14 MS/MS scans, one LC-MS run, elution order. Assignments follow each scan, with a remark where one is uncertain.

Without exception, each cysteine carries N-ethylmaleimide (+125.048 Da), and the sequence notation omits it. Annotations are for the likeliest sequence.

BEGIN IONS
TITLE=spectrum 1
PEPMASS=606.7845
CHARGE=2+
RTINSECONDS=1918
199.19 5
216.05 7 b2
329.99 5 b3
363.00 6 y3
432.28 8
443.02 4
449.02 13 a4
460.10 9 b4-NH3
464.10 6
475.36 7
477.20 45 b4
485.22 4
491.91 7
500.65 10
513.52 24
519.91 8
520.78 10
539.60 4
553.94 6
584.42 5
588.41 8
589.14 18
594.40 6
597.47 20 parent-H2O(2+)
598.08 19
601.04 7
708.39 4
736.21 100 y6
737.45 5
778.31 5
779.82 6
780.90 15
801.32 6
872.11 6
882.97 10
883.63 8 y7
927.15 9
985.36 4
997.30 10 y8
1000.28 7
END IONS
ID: TNNFPEFTSR
Conf.: 0.70
Alternative assignments: none in contention

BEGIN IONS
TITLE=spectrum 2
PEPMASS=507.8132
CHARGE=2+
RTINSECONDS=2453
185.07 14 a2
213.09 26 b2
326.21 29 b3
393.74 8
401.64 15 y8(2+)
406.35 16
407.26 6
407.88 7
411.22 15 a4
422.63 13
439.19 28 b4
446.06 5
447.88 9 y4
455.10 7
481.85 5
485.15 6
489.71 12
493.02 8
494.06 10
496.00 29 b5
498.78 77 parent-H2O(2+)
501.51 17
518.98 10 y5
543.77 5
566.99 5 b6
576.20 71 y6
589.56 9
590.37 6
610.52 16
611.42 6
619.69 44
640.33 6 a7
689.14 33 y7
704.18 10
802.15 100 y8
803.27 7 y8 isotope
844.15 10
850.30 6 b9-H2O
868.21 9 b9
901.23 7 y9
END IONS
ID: LVLLGATAEK
Conf.: 0.99
Alternative assignments: none in contention

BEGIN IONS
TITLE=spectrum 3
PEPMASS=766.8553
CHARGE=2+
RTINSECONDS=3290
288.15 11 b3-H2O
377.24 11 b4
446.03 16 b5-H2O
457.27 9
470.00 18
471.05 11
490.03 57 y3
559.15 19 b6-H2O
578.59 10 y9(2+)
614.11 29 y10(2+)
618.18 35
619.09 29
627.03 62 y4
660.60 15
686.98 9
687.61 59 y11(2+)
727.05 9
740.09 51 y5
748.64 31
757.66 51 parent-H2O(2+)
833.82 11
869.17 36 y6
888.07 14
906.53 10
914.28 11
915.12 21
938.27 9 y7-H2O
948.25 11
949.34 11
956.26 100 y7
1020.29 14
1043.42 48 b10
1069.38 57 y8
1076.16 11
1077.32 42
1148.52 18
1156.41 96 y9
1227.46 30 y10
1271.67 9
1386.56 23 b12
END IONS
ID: GTFASLSELHCDK
Conf.: 0.99
Alternative assignments: none in contention

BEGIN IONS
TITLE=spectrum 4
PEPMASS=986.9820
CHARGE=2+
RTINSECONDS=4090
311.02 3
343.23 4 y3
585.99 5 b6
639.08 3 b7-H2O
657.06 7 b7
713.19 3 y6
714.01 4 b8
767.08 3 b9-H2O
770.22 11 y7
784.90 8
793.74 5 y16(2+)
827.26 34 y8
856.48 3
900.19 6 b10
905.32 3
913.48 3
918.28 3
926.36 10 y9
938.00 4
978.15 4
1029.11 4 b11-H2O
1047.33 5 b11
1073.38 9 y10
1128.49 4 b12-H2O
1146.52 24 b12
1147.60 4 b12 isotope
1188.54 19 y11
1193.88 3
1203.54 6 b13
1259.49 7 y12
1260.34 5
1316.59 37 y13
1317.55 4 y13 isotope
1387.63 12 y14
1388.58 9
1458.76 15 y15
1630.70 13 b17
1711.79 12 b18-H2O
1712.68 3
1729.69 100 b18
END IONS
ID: ADEAQAAGADFVGGQELVPK
Conf.: 0.99
Alternative assignments: none in contention

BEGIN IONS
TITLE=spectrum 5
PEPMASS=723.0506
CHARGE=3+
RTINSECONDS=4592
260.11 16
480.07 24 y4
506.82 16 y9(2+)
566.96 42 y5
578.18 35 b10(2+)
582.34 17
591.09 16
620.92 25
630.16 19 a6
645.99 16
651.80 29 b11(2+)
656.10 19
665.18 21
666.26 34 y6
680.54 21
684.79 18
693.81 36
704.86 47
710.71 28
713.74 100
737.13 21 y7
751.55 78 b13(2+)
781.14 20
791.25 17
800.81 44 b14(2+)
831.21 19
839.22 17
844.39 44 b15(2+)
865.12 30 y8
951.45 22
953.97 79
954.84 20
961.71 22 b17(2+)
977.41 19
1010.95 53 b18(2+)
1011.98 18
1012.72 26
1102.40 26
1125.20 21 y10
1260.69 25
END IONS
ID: KIEEASQQQIFQAVSYAVK
Conf.: 0.99
Alternative assignments: none in contention

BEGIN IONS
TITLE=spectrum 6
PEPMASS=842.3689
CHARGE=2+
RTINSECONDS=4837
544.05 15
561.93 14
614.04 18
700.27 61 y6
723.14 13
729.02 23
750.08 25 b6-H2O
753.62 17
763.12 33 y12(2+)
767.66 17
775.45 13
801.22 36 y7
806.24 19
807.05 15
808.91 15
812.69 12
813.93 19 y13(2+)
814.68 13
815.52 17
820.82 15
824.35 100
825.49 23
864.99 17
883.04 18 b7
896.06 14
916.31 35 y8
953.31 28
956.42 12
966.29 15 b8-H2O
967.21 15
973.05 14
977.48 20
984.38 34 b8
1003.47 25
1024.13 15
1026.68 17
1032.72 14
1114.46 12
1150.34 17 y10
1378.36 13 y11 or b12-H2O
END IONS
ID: GTFCSFDTPDEAIR
Conf.: 0.99
Alternative assignments: none in contention

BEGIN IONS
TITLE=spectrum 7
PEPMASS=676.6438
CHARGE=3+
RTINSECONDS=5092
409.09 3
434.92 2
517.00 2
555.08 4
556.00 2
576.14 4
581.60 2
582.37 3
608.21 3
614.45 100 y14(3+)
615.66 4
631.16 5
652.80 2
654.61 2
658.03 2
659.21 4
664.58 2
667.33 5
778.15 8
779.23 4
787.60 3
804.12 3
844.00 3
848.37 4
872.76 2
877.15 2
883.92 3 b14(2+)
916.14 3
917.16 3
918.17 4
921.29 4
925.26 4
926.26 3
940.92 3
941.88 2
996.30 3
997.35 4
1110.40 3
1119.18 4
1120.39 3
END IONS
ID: ADPHLCDFLESHYLDK
Conf.: 0.90
Alternative assignments: none in contention

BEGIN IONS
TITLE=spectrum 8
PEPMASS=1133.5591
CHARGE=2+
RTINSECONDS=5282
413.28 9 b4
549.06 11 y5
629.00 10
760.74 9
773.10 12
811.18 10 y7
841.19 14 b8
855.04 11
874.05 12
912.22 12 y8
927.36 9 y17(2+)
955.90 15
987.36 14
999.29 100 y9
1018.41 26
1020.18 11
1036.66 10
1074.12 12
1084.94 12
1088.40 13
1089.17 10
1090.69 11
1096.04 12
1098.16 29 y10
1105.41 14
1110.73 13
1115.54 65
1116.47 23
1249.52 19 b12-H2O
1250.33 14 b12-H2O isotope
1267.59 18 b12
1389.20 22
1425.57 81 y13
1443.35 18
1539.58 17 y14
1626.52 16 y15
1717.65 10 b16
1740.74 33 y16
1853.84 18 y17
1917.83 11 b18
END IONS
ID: EAIVINSNPETVSTDFSISDK
Conf.: 0.99
Alternative assignments: none in contention

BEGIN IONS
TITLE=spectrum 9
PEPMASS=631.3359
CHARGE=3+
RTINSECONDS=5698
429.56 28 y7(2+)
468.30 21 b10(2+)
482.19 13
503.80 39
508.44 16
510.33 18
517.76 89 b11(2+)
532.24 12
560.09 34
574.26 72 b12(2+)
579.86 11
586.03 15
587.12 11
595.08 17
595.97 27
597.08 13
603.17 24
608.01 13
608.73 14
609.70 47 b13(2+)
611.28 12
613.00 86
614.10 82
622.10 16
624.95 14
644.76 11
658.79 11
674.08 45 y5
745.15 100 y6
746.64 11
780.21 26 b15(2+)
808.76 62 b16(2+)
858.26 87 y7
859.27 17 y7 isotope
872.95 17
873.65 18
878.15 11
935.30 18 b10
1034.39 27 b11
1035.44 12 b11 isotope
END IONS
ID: VSHALAEGLGVIACIGEK
Conf.: 0.99
Alternative assignments: none in contention

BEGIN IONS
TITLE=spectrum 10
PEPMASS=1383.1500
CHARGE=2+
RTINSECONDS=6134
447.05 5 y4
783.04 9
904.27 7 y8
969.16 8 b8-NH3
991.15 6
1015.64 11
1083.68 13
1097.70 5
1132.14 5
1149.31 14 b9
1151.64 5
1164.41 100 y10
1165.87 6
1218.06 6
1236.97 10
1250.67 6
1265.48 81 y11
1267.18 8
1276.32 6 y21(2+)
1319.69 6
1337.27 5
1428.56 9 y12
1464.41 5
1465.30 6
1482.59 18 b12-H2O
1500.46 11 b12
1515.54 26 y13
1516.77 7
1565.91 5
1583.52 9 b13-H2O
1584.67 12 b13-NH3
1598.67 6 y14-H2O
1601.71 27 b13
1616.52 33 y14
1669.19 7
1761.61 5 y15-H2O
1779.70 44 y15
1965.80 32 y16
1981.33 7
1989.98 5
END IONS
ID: NVFENPVWYTSYTPYQTEVSQGR
Conf.: 0.99
Alternative assignments: none in contention

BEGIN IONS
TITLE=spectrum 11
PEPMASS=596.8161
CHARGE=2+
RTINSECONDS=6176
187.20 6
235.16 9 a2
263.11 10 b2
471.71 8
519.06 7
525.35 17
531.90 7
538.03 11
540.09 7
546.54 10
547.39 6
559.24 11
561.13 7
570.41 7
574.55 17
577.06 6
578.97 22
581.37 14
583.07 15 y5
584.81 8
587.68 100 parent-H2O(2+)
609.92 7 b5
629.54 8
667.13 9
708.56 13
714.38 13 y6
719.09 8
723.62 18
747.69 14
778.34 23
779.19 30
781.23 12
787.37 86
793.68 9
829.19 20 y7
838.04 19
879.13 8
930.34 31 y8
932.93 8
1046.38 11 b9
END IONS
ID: DFTDMPLLIK
Conf.: 0.70
Alternative assignments: none in contention

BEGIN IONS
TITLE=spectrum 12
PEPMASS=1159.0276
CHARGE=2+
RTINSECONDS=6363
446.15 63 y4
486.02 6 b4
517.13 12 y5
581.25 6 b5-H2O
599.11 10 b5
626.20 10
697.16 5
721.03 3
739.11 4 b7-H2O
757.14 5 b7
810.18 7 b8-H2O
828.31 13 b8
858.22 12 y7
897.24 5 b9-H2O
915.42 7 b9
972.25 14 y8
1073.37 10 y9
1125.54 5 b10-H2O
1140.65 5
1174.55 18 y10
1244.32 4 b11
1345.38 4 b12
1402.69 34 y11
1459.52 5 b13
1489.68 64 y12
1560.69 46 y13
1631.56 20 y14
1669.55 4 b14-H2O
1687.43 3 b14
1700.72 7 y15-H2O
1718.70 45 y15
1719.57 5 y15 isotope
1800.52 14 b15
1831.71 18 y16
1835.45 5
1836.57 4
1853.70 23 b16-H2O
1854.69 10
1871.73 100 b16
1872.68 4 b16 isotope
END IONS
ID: EDQIISAASCTTNCLAPMAK
Conf.: 0.99
Alternative assignments: none in contention

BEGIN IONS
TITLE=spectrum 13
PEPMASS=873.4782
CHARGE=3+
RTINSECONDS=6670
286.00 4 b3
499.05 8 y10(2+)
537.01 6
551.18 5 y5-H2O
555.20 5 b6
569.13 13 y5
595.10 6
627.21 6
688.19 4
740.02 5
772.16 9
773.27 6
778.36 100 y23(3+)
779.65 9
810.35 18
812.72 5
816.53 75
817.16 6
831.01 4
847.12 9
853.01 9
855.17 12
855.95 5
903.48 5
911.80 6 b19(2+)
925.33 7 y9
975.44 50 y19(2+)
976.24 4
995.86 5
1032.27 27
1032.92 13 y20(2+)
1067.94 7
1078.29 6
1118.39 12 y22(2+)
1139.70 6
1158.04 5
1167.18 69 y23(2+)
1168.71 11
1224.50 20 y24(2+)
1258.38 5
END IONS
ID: AVDPTANPYLALAVLLAAGLDGVEHK
Conf.: 0.90
Alternative assignments: none in contention

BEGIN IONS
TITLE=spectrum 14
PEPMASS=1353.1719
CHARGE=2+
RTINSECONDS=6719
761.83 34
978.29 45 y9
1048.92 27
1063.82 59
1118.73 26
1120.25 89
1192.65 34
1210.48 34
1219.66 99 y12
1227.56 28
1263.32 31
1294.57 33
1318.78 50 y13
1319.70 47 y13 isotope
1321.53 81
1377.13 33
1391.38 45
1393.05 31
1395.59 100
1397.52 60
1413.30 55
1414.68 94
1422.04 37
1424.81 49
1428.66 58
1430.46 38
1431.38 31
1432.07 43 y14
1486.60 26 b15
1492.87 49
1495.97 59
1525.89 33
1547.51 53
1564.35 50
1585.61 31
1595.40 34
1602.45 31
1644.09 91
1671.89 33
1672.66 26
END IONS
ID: NMITGAAQMDGAILVVAATDGVMAQTR
Conf.: 0.60
Alternative assignments: none in contention

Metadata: Cleaved with trypsin. For these measurements the instrument was Orbitrap Fusion Lumos and fragmentation was done by CID. Fragment tolerance: 0.5 m/z.